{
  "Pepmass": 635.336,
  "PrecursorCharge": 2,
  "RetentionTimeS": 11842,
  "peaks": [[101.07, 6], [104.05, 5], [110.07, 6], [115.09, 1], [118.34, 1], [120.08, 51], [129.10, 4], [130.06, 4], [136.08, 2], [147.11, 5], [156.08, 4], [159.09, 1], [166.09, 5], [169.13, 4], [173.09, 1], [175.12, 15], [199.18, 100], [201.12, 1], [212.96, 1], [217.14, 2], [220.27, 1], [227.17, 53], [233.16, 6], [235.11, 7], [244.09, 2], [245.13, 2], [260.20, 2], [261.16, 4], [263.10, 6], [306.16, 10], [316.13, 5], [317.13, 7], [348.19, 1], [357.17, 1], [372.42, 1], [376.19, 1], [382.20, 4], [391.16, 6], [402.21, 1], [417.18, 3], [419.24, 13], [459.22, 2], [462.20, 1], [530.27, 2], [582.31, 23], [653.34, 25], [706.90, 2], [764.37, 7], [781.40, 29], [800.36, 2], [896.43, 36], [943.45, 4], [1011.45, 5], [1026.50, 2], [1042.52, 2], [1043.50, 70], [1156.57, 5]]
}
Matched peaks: 199.18 is a2 | 1043.50 is y8 | 227.17 is b2 | 120.08 is immonium F | 896.43 is y7 | 781.40 is y6 | 653.34 is y5 | 582.31 is y4 | 175.12 is y1 | 419.24 is y3 | 306.16 is y2 | 764.37 is y6-NH3 | 235.11 is internal AY | 263.10 is internal FD | 101.07 is immonium Q | 233.16 is internal LF-CO | 391.16 is internal FDQ | 104.05 is immonium M | 1156.57 is y9 | 261.16 is internal LF | 244.09 is internal DQ | 245.13 is internal LM | 217.14 is internal LM-CO | 136.08 is immonium Y | 462.20 is internal FDQA | 348.19 is internal AYL | 376.19 is internal LFD
What it could be:
* LLFDQAYLMR (firm)
Modifications: none; Molecular formula: C59H92N14O15S; Calculated monoisotopic mass: 1268.6587 Da; Matched intensity: 85%; Cleavages seen: 9 of 9; Organism: Homo sapiens; Neutral mass: 1268.657 Da

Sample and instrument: The sample was obtained from Homo sapiens. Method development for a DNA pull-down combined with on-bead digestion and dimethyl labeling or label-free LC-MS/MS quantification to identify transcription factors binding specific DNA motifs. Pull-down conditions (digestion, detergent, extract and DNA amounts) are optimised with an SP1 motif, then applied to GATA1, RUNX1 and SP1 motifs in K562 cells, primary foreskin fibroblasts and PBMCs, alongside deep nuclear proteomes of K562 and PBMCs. Protease used: trypsin. The data were collected using HCD fragmentation.